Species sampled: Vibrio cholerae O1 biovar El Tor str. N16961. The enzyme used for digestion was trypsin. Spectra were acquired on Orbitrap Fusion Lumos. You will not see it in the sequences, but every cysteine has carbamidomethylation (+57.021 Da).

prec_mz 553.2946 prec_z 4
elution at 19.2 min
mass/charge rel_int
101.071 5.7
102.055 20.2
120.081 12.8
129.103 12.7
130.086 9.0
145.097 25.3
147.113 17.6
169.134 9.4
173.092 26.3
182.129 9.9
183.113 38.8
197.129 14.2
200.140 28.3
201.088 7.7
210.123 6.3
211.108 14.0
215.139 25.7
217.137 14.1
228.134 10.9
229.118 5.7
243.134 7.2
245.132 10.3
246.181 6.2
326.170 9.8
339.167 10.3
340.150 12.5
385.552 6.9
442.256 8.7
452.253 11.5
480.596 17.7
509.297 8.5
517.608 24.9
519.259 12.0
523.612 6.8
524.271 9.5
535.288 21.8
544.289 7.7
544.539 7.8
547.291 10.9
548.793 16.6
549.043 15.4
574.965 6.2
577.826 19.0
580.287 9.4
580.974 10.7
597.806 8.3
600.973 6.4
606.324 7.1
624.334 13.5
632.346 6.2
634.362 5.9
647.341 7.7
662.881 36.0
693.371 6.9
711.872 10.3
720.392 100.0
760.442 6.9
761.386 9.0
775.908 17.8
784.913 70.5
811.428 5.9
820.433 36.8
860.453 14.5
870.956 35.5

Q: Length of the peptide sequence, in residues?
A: 20 amino acid residues.

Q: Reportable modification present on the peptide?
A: Yes, the following: deamidation on N8.

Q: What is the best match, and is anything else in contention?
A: QVEITAEN(deam)GLHTRPAAQFVK, 99%

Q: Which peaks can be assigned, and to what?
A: {"a1": 101.07, "imm. E": 102.06, "imm. F": 120.08, "y1-H2O": 129.10, "y1-NH3": 130.09, "int TA-CO": 145.10, "y1": 147.11, "int TA": 173.09, "y3++": 197.13, "a2": 200.14, "int AE": 201.09, "b2-H2O": 210.12, "b2-NH3": 211.11, "int IT": 215.14, "b2": 228.13, "int VE": 229.12, "int EI": 243.13, "y2": 246.18, "b3-H2O": 339.17, "b3-NH3": 340.15, "y10+++": 385.55, "y12+++": 442.26, "b4-H2O": 452.25, "y13+++": 480.60, "y9++": 509.30, "y14+++": 523.61, "y15+++": 547.29, "precursor-H2O++++": 548.79, "precursor-NH3++++": 549.04, "y10++": 577.83, "y16+++": 580.97, "b6-H2O": 624.33, "y11++": 634.36, "y12++": 662.88, "y13-NH3++": 711.87, "y13++": 720.39, "y7": 760.44, "y14-H2O++": 775.91, "y14++": 784.91, "y15-H2O++": 811.43, "y15++": 820.43, "y16++": 870.96}